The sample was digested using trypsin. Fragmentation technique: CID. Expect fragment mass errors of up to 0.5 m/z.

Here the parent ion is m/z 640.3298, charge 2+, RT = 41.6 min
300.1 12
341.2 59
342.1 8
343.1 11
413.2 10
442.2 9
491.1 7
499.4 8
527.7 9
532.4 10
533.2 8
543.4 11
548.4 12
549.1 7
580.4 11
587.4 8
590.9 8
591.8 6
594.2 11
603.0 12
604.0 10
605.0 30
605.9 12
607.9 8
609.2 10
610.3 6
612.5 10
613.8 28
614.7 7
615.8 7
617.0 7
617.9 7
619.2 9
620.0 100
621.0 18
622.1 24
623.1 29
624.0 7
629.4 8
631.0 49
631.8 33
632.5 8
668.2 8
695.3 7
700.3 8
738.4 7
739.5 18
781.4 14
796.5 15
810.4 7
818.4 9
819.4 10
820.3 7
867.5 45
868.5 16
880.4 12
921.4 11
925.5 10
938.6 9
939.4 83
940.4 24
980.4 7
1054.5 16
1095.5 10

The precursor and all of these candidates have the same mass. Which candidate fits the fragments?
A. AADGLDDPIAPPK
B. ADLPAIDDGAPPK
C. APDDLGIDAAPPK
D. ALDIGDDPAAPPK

D
b and y ions matched in the spectrum: 6 for A, 8 for B, 5 for C and 14 for D.

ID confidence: very high
What each peak is: b3 at 300.1 | y3 at 341.2 | b4 at 413.2 | a5 at 442.2 | y11(2+) at 548.4 | y6 at 580.4 | y12(2+) at 605.0 | precursor-H2O(2+) at 631.0 | y7 at 695.3 | b7 at 700.3 | y8 at 810.4 | y9 at 867.5 | b10-H2O at 921.4 | b10 at 939.4 | b10 M+1 at 940.4 | y10 at 980.4 | y11 at 1095.5